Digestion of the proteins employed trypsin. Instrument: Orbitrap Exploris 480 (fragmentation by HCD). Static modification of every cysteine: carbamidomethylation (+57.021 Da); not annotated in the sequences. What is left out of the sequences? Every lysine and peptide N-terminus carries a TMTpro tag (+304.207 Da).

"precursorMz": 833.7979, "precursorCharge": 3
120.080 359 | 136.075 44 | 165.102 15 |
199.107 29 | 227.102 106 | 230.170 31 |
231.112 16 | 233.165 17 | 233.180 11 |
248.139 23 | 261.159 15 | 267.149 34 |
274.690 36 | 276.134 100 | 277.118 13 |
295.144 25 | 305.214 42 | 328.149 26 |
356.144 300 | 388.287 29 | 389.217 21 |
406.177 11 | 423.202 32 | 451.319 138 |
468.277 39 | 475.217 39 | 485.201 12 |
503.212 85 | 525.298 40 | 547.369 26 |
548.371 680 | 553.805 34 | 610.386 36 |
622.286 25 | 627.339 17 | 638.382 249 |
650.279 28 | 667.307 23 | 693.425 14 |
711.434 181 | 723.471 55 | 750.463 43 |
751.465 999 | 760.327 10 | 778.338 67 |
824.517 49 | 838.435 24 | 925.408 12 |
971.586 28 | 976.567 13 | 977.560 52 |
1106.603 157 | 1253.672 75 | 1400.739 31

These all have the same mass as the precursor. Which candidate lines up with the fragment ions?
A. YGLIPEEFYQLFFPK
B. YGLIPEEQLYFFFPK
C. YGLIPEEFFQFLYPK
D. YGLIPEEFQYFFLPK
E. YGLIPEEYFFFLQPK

(C)
Totals of matched b and y ions: 10 for A, 9 for B, 14 for C, 10 for D and 9 for E.

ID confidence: 99%
Fragment assignments: 451.319 is y1 | 548.371 is y2 | 274.690 is y2^2 | 711.434 is y3 | 824.517 is y4 | 971.586 is y5 | 468.277 is b1 | 525.298 is b2 | 638.382 is b3 | 751.465 is b4 | 977.560 is b6 | 1106.603 is b7 | 1253.672 is b8 | 1400.739 is b9 | 693.425 is y3-H2O | 610.386 is a3 | 723.471 is a4 | 199.107 is internal PE-CO | 227.102 is internal PE | 233.165 is internal FL-CO | 248.139 is internal FQ-CO | 261.159 is internal FL | 267.149 is internal FF-CO | 276.134 is internal FQ | 277.118 is internal EF | 295.144 is internal FF | 356.144 is internal PEE | 389.217 is internal QFL | 423.202 is internal FFQ | 503.212 is internal PEEF | 650.279 is internal PEEFF | 778.338 is internal PEEFFQ | 120.080 is imm(F) | 136.075 is imm(Y) | 305.214 is cleaved tag